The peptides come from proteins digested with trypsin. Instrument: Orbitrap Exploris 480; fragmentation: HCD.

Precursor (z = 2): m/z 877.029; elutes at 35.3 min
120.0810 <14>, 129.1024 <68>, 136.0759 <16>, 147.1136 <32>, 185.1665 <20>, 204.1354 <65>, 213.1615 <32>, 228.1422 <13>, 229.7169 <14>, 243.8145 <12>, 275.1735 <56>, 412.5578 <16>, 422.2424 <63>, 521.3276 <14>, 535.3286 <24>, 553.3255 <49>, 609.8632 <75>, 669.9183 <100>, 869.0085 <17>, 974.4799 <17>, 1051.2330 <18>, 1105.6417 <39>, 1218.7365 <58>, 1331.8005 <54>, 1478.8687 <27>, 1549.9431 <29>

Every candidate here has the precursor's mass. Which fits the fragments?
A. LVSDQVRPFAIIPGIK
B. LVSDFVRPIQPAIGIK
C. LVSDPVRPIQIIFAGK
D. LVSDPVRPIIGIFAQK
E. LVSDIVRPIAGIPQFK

Candidate C: LVSDPVRPIQIIFAGK. The b and y ions that match come to 3 for A, 3 for B, 13 for C, 5 for D and 5 for E.

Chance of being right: 99%
Fragment annotation: 120.08 is imm F, 129.10 is y(1)-H2O+, 147.11 is y(1)+, 185.17 is a(2)+, 204.14 is y(2)+, 213.16 is b(2)+, 275.17 is y(3)+, 422.24 is y(4)+, 535.33 is y(5)+, 553.33 is b(10)++, 609.86 is b(11)++, 669.92 is y(12)++, 1105.64 is b(10)+, 1218.74 is b(11)+, 1331.80 is b(12)+, 1478.87 is b(13)+